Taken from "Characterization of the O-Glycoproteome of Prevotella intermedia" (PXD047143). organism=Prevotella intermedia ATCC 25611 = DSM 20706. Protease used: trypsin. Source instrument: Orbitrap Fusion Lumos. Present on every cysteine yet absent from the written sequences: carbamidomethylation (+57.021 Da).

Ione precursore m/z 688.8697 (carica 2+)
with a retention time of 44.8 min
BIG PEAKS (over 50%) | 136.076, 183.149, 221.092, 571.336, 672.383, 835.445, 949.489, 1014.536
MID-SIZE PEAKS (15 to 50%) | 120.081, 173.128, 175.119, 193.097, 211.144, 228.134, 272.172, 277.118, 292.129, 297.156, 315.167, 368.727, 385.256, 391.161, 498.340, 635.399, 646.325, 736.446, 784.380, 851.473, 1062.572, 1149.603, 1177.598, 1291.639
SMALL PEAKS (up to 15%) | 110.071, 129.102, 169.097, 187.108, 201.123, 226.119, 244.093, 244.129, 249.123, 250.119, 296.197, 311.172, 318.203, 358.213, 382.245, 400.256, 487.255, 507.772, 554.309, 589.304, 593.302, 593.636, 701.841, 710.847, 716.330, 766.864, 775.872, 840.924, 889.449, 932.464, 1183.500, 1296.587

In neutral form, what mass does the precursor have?
1375.725 Da, from (m/z − 1.00728) × 2.

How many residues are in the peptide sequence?
Number of residues: 12.

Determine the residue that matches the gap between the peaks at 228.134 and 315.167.
Taking the difference yields 87.033, in agreement with serine (S), residue mass 87.032.

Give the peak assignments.
175.119 y1 +R, 571.336 y4 +PWL, 672.383 y5 +T, 835.445 y6 +Y, 949.489 y7 +N, 1062.572 y8 +L, 1149.603 y9 +S, 228.134 b3 +AGV, 315.167 b4 +S, 554.309 y4-NH3, 932.464 y7-NH3, 297.156 b4-H2O, 226.119 GVS-H2O internal, 244.129 GVS internal, 136.076 imm. Y

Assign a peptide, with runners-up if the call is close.
AGVSLNYTPWLR, almost certain, 98%

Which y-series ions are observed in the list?
y1, y4, y5, y6, y7, y8 and y9.

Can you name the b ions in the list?
b3 and b4.